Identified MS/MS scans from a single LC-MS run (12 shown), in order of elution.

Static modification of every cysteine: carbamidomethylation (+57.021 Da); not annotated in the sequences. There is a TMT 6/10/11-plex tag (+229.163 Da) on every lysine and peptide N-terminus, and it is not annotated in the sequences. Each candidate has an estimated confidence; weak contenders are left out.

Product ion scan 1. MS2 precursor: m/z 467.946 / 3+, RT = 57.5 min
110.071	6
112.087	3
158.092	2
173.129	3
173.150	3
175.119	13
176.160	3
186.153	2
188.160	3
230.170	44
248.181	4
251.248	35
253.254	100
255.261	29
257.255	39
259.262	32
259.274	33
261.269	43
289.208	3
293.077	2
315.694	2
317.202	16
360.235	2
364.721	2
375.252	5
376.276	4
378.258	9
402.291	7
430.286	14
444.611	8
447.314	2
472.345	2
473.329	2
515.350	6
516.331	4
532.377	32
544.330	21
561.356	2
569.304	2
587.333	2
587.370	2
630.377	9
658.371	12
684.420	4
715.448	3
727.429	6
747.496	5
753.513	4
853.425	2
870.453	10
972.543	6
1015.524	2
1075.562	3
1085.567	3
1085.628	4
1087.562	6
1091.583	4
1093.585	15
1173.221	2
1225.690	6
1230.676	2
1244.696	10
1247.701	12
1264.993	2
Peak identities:
175.119,y1 +R
532.377,y2 +K
972.543,y6
1085.628,y7 +I
317.202,b1 +S
430.286,b2 +I
544.330,b3 +N
658.371,b4 +N
870.453,b6 +PD
158.092,y1-17
515.350,y2-17
630.377,y3-17
315.694,y3-17^2+
727.429,y4-17
853.425,b6-17
289.208,a1
402.291,a2
516.331,a3
112.087,R-17 immonium
230.170,intact tag
Peptide: SINNPDKR [very strong]
Calculated mass: 1400.8142 Da
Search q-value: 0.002
Protein match: ATP-citrate synthase (MGAL_10B008351, A0A8B6DV70)
Residues: 965-972
Residues the ladder does not order: P5-D6

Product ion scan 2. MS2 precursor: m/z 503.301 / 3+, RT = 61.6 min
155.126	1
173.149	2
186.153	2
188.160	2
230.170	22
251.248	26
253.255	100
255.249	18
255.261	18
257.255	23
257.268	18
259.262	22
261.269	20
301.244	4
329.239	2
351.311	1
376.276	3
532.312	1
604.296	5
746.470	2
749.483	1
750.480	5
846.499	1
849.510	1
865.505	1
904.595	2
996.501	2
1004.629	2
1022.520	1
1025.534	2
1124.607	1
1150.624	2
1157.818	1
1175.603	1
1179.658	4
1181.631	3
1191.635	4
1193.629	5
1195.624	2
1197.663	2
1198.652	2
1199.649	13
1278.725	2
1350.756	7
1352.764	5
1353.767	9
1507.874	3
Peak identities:
376.276,y1 +K
904.595,y4 +GNK
1179.658,y6 +CD
329.239,b1 +V
604.296,b3 +CD
301.244,a1
230.170,intact tag
Peptide: VCDGNKK [strong]
Calculated mass: 1506.8797 Da
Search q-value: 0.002
Protein match: T-complex protein 1 subunit zeta (MGAL_10B007667, A0A8B6F9J1)
Residues: 281-287
Residues the ladder does not order: C2-D3, G4-K6

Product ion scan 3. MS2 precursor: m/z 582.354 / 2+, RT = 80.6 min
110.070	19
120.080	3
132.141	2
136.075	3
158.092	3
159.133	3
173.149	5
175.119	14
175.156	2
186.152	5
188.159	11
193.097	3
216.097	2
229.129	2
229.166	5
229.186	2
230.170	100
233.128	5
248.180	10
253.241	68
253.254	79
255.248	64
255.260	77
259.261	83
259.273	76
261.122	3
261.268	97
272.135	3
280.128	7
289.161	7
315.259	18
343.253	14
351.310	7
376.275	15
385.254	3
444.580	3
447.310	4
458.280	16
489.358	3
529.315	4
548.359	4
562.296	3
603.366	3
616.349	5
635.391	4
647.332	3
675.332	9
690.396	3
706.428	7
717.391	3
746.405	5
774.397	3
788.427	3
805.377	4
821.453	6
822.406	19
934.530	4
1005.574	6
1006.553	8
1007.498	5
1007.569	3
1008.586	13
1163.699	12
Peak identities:
376.275,y1 +K
447.310,y2 +A
548.359,y3 +T
635.391,y4 +S
706.428,y5 +A
821.453,y6 +D
343.253,b1 +L
458.280,b2 +D
529.315,b3 +A
616.349,b4 +S
717.391,b5 +T
788.427,b6 +A
315.259,a1
1163.699,precursor
230.170,intact tag
Peptide: LDASTAK [strong]
Calculated mass: 1162.6963 Da
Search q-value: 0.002
Protein match: Anoctamin (MGAL_10B083711, A0A8B6EG45)
Residues: 633-639
Residues the ladder does not order: none

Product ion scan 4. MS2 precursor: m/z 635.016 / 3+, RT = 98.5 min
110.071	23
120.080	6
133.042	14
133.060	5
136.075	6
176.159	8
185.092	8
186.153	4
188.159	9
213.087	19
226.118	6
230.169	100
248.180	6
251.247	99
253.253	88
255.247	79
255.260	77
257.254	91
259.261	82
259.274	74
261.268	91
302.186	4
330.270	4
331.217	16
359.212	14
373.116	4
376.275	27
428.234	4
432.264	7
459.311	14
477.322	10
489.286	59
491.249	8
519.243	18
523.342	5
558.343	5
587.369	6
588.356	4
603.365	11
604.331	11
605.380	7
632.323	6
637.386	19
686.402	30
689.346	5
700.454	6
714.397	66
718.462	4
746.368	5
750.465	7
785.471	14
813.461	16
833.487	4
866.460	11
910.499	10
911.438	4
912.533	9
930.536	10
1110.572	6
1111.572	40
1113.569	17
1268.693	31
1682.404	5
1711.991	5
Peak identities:
376.275,y1 +K
477.322,y2 +T
605.380,y3 +Q
718.462,y4 +L
833.487,y5 +D
930.536,y6 +P
331.217,b1 +T
432.264,b2 +T
489.286,b3 +G
714.397,b5 +PQ
813.461,b6 +V
459.311,y2-18
587.369,y3-18
588.356,y3-17
700.454,y4-18
912.533,y6-18
686.402,a5
785.471,a6
133.042,C(cam) immonium
230.169,intact tag
Peptide: TTGPQVCPDLQTK [very strong]
Calculated mass: 1902.0286 Da
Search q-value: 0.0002
Protein match: Coiled-coil-helix-coiled-coil-helix domain-containing protein 3, mitochondrial (MGAL_10B029209, A0A8B6HGJ1)
Residues: 113-125
Residues the ladder does not order: P4-Q5

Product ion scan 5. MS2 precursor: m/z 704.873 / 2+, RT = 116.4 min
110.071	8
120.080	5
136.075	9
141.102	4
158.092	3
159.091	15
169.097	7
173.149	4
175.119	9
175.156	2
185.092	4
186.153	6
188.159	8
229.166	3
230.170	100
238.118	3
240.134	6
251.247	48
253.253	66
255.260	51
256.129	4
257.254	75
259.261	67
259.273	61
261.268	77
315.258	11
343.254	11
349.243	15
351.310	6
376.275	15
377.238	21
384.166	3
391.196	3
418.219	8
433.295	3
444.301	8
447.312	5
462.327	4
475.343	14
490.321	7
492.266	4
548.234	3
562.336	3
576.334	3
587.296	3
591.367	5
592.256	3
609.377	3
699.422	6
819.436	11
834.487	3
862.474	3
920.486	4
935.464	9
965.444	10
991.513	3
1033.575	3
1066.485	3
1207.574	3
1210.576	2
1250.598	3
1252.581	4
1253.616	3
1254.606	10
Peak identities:
175.119,y1 +R
418.219,y3 +WG
965.444,y8
1066.485,y9 +T
343.254,b1 +L
444.301,b2 +T
699.422,b5 +PTG
158.092,y1-17
315.258,a1
136.075,Y immonium
159.091,W immonium
230.170,intact tag
Peptide: LTPTGYEWGR [strong]
Calculated mass: 1407.7350 Da
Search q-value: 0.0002
Protein match: Pre-mRNA-processing-splicing factor 8 (MGAL_10B064751, A0A8B6ECQ3)
Residues: 2224-2233
Residues the ladder does not order: P3-G5, Y6-E7, W8-G9

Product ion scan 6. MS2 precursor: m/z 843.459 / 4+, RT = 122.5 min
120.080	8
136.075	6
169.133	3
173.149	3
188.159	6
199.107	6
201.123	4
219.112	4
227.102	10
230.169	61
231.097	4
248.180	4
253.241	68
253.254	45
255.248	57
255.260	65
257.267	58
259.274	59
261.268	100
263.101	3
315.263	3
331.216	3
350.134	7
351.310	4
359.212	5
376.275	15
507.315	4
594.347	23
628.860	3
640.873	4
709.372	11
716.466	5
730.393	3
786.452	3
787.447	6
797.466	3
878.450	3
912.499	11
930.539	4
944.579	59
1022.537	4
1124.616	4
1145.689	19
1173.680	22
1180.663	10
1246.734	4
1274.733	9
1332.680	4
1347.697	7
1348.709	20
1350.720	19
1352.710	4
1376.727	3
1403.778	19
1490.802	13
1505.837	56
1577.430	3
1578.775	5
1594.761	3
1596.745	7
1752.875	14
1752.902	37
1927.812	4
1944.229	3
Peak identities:
376.275,y1 +K
507.315,y2 +M
594.347,y3 +S
709.372,y4 +D
1180.663,y6 +NK
1505.837,y9 +PEV
359.212,b1 +E
716.466,b2 +K
944.579,b4 +ID
1173.680,b6 +TQ
1274.733,b7 +T
1403.778,b8 +E
1490.802,b9 +S
1752.902,b11 +FD
628.860,b7-18^2+
331.216,a1
1145.689,a6
1246.734,a7
350.134,internal SFD
797.466,internal PEVNK
912.499,internal PEVNKD
120.080,F immonium
230.169,intact tag
Peptide: EKIDTQTESFDIPEVNKDSMK [very strong]
Calculated mass: 3369.8149 Da
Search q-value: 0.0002
Protein match: Hypoxia up-regulated protein 1 (MGAL_10B092176B, A0A8B6D5X1)
Residues: 73-93
Residues the ladder does not order: I3-D4, T5-Q6, F10-D11, P13-V15, N16-K17

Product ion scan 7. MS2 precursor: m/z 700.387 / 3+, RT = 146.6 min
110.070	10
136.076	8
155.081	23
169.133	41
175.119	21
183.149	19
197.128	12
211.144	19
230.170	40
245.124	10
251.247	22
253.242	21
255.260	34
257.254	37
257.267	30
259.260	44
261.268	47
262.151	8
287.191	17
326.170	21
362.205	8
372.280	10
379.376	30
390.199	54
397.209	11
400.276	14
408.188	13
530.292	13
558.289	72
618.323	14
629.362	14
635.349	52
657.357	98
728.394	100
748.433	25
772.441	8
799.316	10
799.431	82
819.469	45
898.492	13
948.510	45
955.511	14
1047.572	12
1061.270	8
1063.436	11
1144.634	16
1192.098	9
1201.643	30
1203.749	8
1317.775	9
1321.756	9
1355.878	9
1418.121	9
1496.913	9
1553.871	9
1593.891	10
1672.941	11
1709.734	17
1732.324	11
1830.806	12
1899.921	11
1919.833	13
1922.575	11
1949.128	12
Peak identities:
175.119,y1 +R
262.151,y2 +S
635.349,y5 +PIY
748.433,y6 +L
819.469,y7 +A
948.510,y8 +E
1047.572,y9 +V
1144.634,y10 +P
1201.643,y11 +G
390.199,b1 +C
558.289,b3 +PA
657.357,b4 +V
728.394,b5 +A
799.431,b6 +A
898.492,b7 +V
955.511,b8 +G
245.124,y2-17
408.188,y3-17
618.323,y5-17
362.205,a1
530.292,a3
629.362,a4
155.081,internal GP
169.133,internal PV-28
183.149,internal LP-28
197.128,internal PV
211.144,internal LP
326.170,internal PVE
397.209,internal PVEA
136.076,Y immonium
230.170,intact tag
Peptide: CPAVAAVGPVEALPIYSR [very strong]
Calculated mass: 2098.1448 Da
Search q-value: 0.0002
Protein match: Cadherin EGF LAG seven-pass G-type receptor 1 (MGAL_10B058960, A0A8B6F1B6)
Residues: 3166-3183
Residues the ladder does not order: P2-A3, P14-Y16

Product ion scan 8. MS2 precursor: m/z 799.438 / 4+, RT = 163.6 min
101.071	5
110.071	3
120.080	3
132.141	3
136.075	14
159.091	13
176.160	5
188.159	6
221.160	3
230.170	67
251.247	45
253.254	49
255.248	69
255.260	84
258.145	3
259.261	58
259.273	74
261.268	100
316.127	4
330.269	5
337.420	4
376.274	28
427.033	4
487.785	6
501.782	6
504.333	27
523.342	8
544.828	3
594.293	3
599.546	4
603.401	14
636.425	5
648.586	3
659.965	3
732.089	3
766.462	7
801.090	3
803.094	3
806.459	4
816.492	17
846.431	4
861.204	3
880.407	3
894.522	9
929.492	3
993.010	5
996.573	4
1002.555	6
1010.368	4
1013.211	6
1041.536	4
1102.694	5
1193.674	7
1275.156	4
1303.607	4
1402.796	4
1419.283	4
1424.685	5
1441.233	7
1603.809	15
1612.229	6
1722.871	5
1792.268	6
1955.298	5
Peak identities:
376.274,y1 +K
504.333,y2 +Q
603.401,y3 +V
766.462,y4 +Y
894.522,y5 +Q
1193.674,y7 +WI
816.492,b3 +NKD
1002.555,b5 +GE
501.782,b5^2+
1603.809,b10
993.010,b13-17^2+
101.071,Q immonium
136.075,Y immonium
159.091,W immonium
230.170,intact tag
Peptide: NKDGEITEEELREWIQYVQK [strong]
Calculated mass: 3193.7228 Da
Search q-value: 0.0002
Protein match: Reticulocalbin-3 (MGAL_10B092212B, A0A8B6GTW9)
Residues: 115-134
Residues the ladder does not order: N1-D3, G4-E5, I6-E10, L11-E13, W14-I15

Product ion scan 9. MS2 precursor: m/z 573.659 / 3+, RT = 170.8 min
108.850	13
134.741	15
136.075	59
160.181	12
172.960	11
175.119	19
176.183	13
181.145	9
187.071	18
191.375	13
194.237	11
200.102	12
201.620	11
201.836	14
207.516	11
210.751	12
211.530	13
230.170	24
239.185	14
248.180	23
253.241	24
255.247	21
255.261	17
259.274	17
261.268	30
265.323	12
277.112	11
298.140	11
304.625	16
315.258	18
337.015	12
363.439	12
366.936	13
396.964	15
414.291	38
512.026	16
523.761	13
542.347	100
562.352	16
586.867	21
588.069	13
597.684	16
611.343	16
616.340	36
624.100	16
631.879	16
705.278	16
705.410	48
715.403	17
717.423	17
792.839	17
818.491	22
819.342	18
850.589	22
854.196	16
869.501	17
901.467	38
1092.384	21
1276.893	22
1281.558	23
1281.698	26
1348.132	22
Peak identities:
175.119,y1 +R
616.340,y5
715.403,y6 +V
901.467,y8 +GE
414.291,b2 +IA
542.347,b3 +Q
705.410,b4 +Y
818.491,b5 +L
315.258,a1
136.075,Y immonium
230.170,intact tag
Peptide: IAQYLGEVLEAQR [very strong]
Calculated mass: 1717.9566 Da
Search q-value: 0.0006
Protein match: V-type proton ATPase subunit C (MGAL_10B043663, A0A8B6F4X5)
Residues: 96-108
Residues the ladder does not order: I1-A2, G6-E7, L9-Q12

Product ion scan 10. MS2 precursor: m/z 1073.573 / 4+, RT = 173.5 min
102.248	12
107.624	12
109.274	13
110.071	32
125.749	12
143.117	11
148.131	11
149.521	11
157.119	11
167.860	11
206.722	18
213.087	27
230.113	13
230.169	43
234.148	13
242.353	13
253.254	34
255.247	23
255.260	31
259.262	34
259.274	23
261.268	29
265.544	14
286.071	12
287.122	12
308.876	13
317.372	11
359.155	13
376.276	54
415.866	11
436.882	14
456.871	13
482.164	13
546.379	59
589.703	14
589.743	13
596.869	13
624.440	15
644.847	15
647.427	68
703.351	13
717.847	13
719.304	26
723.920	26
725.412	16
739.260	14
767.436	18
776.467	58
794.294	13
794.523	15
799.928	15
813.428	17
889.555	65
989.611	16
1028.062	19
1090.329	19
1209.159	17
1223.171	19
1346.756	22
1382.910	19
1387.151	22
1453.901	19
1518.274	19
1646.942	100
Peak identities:
376.276,y1 +K
546.379,y3 +GI
647.427,y4 +T
776.467,y5 +E
889.555,y6 +L
1346.756,y10
813.428,b6
723.920,b9^2+ +KYL
767.436,b10^2+ +S
1646.942,b11 +I
1028.062,b15^2+
359.155,internal TQE
110.071,H immonium
230.169,intact tag
Peptide: GPVNTDKYLSIHAEAPDFVDMSVTQEVLETGIK [strong]
Calculated mass: 4290.2702 Da
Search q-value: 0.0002
Protein match: ATP synthase subunit beta (MGAL_10B034457, A0A8B6H7T7)
Residues: 182-214
Residues the ladder does not order: G1-D6, K7-L9, H12-A15, P16-V23, T24-V27, G31-I32

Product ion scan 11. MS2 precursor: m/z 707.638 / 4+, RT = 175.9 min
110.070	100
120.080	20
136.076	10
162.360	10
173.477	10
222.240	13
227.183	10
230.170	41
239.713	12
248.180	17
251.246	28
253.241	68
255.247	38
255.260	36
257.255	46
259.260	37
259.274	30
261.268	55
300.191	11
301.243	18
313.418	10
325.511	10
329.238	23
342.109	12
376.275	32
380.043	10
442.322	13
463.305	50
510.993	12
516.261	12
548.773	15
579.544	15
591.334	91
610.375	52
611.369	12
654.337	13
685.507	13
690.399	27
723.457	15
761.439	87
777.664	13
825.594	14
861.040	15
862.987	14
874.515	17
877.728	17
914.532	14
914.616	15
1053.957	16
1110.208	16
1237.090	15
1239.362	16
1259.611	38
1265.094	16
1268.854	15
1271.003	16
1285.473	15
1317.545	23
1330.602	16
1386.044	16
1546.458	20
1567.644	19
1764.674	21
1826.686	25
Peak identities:
376.275,y1 +K
463.305,y2 +S
610.375,y3 +F
723.457,y4 +I
329.238,b1 +V
591.334,b3 +FD
690.399,b4 +V
761.439,b5 +A
874.515,b6 +L
301.243,a1
300.191,internal TVV
110.070,H immonium
120.080,F immonium
230.170,intact tag
Peptide: VFDVALNGEHTVVHELDIFSK [strong]
Calculated mass: 2826.5322 Da
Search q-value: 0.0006
Protein match: DNA endonuclease RBBP8 (MGAL_10B029839, A0A8B6EYW9)
Residues: 126-146
Residues the ladder does not order: F2-D3, N7-D17

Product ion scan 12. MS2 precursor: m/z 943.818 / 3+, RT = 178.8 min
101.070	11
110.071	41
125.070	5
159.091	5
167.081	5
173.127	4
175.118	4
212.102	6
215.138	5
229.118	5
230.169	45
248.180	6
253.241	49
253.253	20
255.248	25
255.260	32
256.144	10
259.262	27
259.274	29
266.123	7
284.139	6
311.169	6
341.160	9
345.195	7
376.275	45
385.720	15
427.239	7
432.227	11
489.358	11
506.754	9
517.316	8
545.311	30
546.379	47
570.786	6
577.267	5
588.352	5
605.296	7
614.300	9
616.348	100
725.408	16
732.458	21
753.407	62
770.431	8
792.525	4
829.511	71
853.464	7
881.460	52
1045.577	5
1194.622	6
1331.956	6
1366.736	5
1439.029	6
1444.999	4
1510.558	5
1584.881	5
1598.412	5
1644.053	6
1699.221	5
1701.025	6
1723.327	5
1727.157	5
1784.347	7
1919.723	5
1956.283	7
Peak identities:
376.275,y1 +K
489.358,y2 +I
546.379,y3 +G
732.458,y4 +W
829.511,y5 +P
1045.577,y7 +TD
345.195,b1 +D
432.227,b2 +S
545.311,b3 +I
616.348,b4 +A
753.407,b5 +H
881.460,b6 +Q
506.754,b7^2+ +M
570.786,b8^2+ +Q
614.300,b9^2+ +S
605.296,b9-18^2+
517.316,a3
588.352,a4
725.408,a5
853.464,a6
229.118,internal LD
256.144,internal PW-28
266.123,internal HQ
284.139,internal PW
341.160,internal PWG
101.070,Q immonium
110.071,H immonium
159.091,W immonium
230.169,intact tag
Peptide: DSIAHQMQSILDESTDPWGIK [very strong]
Calculated mass: 2828.4420 Da
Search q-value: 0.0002
Protein match: Band 7 domain-containing protein (MGAL_10B022044, A0A8B6CWV3)
Residues: 153-173
Residues the ladder does not order: I10-S14, T15-D16

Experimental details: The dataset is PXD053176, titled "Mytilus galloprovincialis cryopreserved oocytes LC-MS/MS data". Species of origin: Mytilus galloprovincialis. Sample details: material: oocytes; multiplexed conditions: seawater control, DMSO 1.5 M, ethylene glycol 1.5 M, each cryoprotectant with flash freezing or monitored slow freezing; fraction: 5. For digestion, trypsin was used. Run on LTQ Orbitrap Elite.